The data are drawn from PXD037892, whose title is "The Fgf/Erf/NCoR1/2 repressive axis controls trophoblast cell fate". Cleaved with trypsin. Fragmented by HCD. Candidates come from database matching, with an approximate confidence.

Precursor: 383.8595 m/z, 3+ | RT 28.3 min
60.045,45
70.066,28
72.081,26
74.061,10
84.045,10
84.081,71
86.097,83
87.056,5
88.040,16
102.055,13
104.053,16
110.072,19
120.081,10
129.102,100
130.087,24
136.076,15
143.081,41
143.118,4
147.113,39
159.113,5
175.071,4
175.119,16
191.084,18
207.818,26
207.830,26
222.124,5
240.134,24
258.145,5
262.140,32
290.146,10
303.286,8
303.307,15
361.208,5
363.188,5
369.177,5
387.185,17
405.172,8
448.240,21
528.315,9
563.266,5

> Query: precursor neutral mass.
1148.557 Da [(m/z − 1.00728) × 3].

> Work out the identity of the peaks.
147.113 (y1), 74.061 (y1++), 262.140 (y2), 361.208 (y3), 448.240 (y4), 563.266 (y5), 258.145 (b2), 387.185 (b3), 129.102 (y1-H2O), 130.087 (y1-NH3), 240.134 (b2-H2O), 369.177 (b3-H2O), 60.045 (imm. S), 72.081 (imm. V), 84.045 (imm. E-H2O), 84.081 (imm. K-NH3), 86.097 (imm. L/I), 88.040 (imm. D), 102.055 (imm. E)

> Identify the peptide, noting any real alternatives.
KEELSDSVDK
Match confidence: 99%

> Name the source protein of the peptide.
Transcriptional regulator ATRX (Atrx, Q61687), residues 1037 to 1046.